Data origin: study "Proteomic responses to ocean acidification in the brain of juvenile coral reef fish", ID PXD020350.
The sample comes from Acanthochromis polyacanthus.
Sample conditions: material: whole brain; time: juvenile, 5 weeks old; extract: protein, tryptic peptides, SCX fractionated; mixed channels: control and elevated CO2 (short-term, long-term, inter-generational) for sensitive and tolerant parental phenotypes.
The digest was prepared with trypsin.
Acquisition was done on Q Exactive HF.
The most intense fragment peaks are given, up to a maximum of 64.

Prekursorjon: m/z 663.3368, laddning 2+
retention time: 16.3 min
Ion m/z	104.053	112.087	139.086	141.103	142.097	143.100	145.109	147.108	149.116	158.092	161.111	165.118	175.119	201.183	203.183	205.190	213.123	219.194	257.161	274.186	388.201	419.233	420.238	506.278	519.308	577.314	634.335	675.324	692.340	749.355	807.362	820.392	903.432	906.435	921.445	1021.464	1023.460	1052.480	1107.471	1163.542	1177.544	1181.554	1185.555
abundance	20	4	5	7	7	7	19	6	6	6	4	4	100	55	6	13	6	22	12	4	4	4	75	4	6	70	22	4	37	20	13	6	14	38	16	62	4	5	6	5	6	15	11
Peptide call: [iTRAQ8plex]-DVDDATMVR
Posterior probability: 99%
Mods: an iTRAQ 8-plex tag on the N-terminus; Calculated monoisotopic mass: 1324.6600 Da; Error: -0.7 ppm; Backbone bonds with an ion: 8 of 8; Protein: Internexin neuronal intermediate filament protein, alpha b (A0A3Q1F529); Protein positions: 199-207; Taxon: Acanthochromis polyacanthus; Measured neutral mass: 1324.659 Da; Order not shown by the fragments: none
Explained peaks: {"y1": 175.12, "y2": 274.19, "y4": 506.28, "y5": 577.31, "y6": 692.34, "y7": 807.36, "y8": 906.44, "b1": 420.24, "b2": 519.31, "b3": 634.34, "b4": 749.36, "b5": 820.39, "b6": 921.45, "b7": 1052.48, "y1-NH3": 158.09, "y2-NH3": 257.16, "y3-NH3": 388.20, "y6-NH3": 675.32, "b6-H2O": 903.43, "Imm-M": 104.05, "Imm-R-NH3": 112.09}